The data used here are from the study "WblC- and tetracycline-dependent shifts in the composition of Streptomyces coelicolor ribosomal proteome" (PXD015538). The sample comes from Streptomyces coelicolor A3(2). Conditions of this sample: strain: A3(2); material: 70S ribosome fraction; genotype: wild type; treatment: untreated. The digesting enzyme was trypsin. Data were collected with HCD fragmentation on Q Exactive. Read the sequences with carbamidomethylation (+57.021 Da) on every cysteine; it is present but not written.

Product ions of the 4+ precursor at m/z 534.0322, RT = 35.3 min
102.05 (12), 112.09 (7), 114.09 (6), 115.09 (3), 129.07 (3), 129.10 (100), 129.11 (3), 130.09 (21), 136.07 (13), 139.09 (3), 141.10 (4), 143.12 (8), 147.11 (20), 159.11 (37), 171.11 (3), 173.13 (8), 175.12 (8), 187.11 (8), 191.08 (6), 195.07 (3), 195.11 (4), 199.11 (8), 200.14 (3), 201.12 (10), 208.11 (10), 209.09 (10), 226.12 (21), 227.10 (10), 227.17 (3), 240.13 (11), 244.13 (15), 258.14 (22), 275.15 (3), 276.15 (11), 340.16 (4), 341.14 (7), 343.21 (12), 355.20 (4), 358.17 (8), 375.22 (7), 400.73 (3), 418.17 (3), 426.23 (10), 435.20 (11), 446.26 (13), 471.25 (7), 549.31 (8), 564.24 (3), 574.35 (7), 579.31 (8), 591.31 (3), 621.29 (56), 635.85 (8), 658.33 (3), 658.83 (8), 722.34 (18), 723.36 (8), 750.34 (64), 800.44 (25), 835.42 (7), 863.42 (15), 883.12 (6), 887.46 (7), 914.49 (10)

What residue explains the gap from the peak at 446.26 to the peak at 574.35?
The spacing comes out at 128.09. That corresponds to lysine (K), residue mass 128.09.

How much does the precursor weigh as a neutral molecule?
2132.100 Da, from (m/z − 1.00728) × 4.

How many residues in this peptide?
Residues: 18.

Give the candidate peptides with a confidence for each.
SVRYDELLDKNPEKAVEK [0.99]

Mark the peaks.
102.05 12 imm E
112.09 7 imm R-NH3
114.09 6 unknown
115.09 3 unknown
129.07 3 unknown
129.10 100 y1-H2O+
129.11 3 unknown
130.09 21 y1-NH3+
136.07 13 imm Y
139.09 3 unknown
141.10 4 unknown
143.12 8 internal AV-CO
147.11 20 y1+
159.11 37 a2+
171.11 3 internal AV
173.13 8 unknown
175.12 8 unknown
187.11 8 b2+
191.08 6 unknown
195.07 3 unknown
195.11 4 unknown
199.11 8 internal PE-CO
200.14 3 internal KA
201.12 10 unknown
208.11 10 unknown
209.09 10 internal PE-H2O
226.12 21 unknown
227.10 10 internal PE
227.17 3 internal LL
240.13 11 unknown
244.13 15 internal DK
258.14 22 y2-H2O+
275.15 3 unknown
276.15 11 y2+
340.16 4 unknown
341.14 7 internal NPE
343.21 12 b3+
355.20 4 internal PEK
358.17 8 internal DKN
375.22 7 y3+
400.73 3 y7++
418.17 3 unknown
426.23 10 internal PEKA
435.20 11 internal RYD
446.26 13 y4+
471.25 7 internal LDKN
549.31 8 unknown
564.24 3 internal RYDE
574.35 7 y5+
579.31 8 y10++
591.31 3 unknown
621.29 56 b5+
635.85 8 y11++
658.33 3 b11-H2O++
658.83 8 b11-NH3++
722.34 18 a6+
723.36 8 unknown
750.34 64 b6+
800.44 25 y7+
835.42 7 b14-H2O++
863.42 15 b7+
883.12 6 unknown
887.46 7 y15-NH3++
914.49 10 y8+